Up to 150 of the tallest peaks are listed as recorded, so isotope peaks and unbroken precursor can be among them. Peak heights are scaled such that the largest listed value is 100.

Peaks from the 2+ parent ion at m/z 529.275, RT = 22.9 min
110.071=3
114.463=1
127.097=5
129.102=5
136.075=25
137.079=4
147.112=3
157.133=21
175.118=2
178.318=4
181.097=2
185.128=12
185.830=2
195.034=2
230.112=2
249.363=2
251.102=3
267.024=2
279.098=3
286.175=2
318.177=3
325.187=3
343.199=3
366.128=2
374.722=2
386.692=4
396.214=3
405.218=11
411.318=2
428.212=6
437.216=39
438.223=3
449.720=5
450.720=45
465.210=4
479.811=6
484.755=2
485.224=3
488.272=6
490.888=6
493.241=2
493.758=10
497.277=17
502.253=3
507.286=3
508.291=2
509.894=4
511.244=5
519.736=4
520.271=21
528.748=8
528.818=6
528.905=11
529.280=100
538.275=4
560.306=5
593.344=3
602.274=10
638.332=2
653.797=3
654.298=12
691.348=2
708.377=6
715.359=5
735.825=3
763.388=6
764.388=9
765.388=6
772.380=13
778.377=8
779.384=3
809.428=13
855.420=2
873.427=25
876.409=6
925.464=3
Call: ALTGLHM[Oxidation]GGGK (0.99)
Calculated mass: 1056.5386 Da
Intensity explained: 57%
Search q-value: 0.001
Cleavage: one end was not made by the enzyme
Order not fixed by the main ion series: none
Peak labels:
- 110.071: H immonium
- 129.102: y1-H2O
- 147.112: y1
- 157.133: a2
- 185.128: b2
- 286.175: b3
- 318.177: y4
- 325.187: b4-H2O
- 343.199: b4
- 386.692: y8^2
- 405.218: y9-CH4SO^2
- 428.212: y9-H2O^2
- 437.216: y9^2
- 465.210: y5
- 484.755: y10-H2O^2
- 493.758: y10^2
- 497.277: precursor-CH4SO^2
- 520.271: precursor-H2O^2
- 529.280: precursor^2
- 538.275: y6-CH4SO
- 593.344: b6
- 602.274: y6
- 708.377: y8-CH4SO
- 715.359: y7
- 772.380: y8
- 809.428: y9-CH4SO
- 855.420: y9-H2O
- 873.427: y9

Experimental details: The study's record names Yarrowia lipolytica and Rhodotorula toruloides. Sample details: strain: IFO0880; material: cells; method: label-free data-dependent acquisition, Orbitrap Fusion Lumos. Digestion of the proteins employed trypsin. Precursors were fragmented using HCD.